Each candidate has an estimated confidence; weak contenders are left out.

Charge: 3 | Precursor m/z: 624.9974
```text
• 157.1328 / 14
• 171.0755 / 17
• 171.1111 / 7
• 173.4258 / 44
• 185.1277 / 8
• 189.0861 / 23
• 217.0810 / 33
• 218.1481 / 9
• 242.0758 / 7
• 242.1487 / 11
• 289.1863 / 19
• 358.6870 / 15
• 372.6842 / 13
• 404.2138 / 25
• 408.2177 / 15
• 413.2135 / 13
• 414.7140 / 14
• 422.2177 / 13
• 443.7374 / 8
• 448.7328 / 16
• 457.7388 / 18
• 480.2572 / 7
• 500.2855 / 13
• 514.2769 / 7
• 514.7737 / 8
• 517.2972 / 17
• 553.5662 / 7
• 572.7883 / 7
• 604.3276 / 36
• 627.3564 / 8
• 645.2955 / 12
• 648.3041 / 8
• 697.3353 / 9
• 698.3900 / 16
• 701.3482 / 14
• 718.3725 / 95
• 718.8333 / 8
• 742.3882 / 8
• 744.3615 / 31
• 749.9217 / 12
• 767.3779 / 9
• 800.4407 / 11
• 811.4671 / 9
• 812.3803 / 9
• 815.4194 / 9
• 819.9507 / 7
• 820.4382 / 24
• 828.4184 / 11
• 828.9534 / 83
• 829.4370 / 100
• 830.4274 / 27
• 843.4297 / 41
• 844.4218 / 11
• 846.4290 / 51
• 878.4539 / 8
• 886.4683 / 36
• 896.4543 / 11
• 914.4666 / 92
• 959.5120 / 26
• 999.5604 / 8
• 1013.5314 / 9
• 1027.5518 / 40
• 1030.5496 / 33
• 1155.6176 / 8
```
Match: TDGTNRVVALQNSIDAAK
Chance of being right: 0.99
Theoretical neutral mass: 1871.9701 Da | Mass error: +0.1 ppm | Share of listed intensity explained: 72% | Cleavages seen: 15 of 17 | Organism: Enterocloster hominis | Measured neutral mass: 1871.970 Da | Order taken from the database: N5-R6, A17-K18
Ion assignments:
```text
• 157.1328 / 14 "int AL-CO"
• 171.0755 / 17 "?"
• 171.1111 / 7 "int VA"
• 173.4258 / 44 "?"
• 185.1277 / 8 "int AL"
• 189.0861 / 23 "a2"
• 217.0810 / 33 "b2"
• 218.1481 / 9 "y2"
• 242.0758 / 7 "?"
• 242.1487 / 11 "int LQ"
• 289.1863 / 19 "y3"
• 358.6870 / 15 "?"
• 372.6842 / 13 "b7++"
• 404.2138 / 25 "y4"
• 408.2177 / 15 "?"
• 413.2135 / 13 "b8-H2O++"
• 414.7140 / 14 "y8-H2O++"
• 422.2177 / 13 "b8++"
• 443.7374 / 8 "?"
• 448.7328 / 16 "b9-H2O++"
• 457.7388 / 18 "b9++"
• 480.2572 / 7 "y9++"
• 500.2855 / 13 "?"
• 514.2769 / 7 "b10++"
• 514.7737 / 8 "b10++ iso1"
• 517.2972 / 17 "y5"
• 553.5662 / 7 "?"
• 572.7883 / 7 "?"
• 604.3276 / 36 "y6"
• 627.3564 / 8 "?"
• 645.2955 / 12 "b6"
• 648.3041 / 8 "?"
• 697.3353 / 9 "?"
• 698.3900 / 16 "?"
• 701.3482 / 14 "y7-NH3"
• 718.3725 / 95 "y7"
• 718.8333 / 8 "?"
• 742.3882 / 8 "?"
• 744.3615 / 31 "b7"
• 749.9217 / 12 "y14++"
• 767.3779 / 9 "?"
• 800.4407 / 11 "y15++"
• 811.4671 / 9 "?"
• 812.3803 / 9 "?"
• 815.4194 / 9 "?"
• 819.9507 / 7 "y16-H2O++"
• 820.4382 / 24 "y16-NH3++"
• 828.4184 / 11 "b16++"
• 828.9534 / 83 "y16++"
• 829.4370 / 100 "?"
• 830.4274 / 27 "?"
• 843.4297 / 41 "b8"
• 844.4218 / 11 "?"
• 846.4290 / 51 "y8"
• 878.4539 / 8 "?"
• 886.4683 / 36 "y17++"
• 896.4543 / 11 "b9-H2O"
• 914.4666 / 92 "b9"
• 959.5120 / 26 "y9"
• 999.5604 / 8 "a10"
• 1013.5314 / 9 "y10-NH3"
• 1027.5518 / 40 "b10"
• 1030.5496 / 33 "y10"
• 1155.6176 / 8 "b11"
```

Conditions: The sample: material: cell lysate; treatment: vehicle (DMSO); time: 4 h. The sample was digested using trypsin. Instrument | Orbitrap Fusion.